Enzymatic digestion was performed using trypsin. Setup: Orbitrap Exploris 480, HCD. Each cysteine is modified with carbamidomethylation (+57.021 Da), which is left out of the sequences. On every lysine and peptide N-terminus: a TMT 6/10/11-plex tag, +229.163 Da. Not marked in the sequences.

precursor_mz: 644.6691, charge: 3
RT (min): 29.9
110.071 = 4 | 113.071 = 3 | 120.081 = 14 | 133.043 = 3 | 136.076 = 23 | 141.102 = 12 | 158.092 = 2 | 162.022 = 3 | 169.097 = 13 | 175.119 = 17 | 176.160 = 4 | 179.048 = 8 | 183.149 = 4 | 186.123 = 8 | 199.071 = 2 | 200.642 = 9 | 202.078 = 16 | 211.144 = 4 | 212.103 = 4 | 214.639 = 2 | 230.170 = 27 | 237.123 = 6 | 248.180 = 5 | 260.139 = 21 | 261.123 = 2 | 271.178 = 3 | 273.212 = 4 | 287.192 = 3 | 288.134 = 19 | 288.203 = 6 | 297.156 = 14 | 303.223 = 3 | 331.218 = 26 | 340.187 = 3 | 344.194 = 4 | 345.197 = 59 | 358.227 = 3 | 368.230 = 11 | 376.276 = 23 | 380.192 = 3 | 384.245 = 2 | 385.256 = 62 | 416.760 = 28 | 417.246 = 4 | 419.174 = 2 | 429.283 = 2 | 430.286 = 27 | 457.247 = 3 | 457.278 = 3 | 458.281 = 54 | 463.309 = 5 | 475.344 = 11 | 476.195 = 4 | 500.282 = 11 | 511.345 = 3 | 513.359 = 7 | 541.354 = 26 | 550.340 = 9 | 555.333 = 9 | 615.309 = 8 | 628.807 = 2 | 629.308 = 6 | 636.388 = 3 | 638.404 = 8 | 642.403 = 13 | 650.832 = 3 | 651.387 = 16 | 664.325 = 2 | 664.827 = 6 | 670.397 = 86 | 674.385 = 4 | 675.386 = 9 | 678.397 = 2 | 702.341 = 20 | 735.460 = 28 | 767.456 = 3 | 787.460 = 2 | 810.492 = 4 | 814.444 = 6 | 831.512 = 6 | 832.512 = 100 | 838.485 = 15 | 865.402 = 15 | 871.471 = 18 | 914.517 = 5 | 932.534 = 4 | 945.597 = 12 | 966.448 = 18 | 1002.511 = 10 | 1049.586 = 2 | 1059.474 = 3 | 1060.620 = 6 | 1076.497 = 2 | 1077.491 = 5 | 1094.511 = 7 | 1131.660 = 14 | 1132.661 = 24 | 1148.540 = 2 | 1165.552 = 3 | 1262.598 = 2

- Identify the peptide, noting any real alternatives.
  {"TPLEPAQTYSDDPLR": "very high, 99%"}

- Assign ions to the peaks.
  b4: 670.40
y3: 385.26
tag ion: 230.17
b3: 541.35
b1: 331.22
imm(Y): 136.08
y6: 702.34
y8: 966.45
y1: 175.12
b6: 838.49
y7: 865.40
int. PAQ: 297.16
a4: 642.40
y3-17: 368.23
y4: 500.28
y5: 615.31
a3: 513.36
y9: 1094.51
y2: 288.20
y9-17: 1077.49
a6: 810.49
y2-17: 271.18
a1: 303.22
b5: 767.46
y10: 1165.55
int. PLE: 340.19
y11: 1262.60
y1-17: 158.09
y9-18: 1076.50
b8-18: 1049.59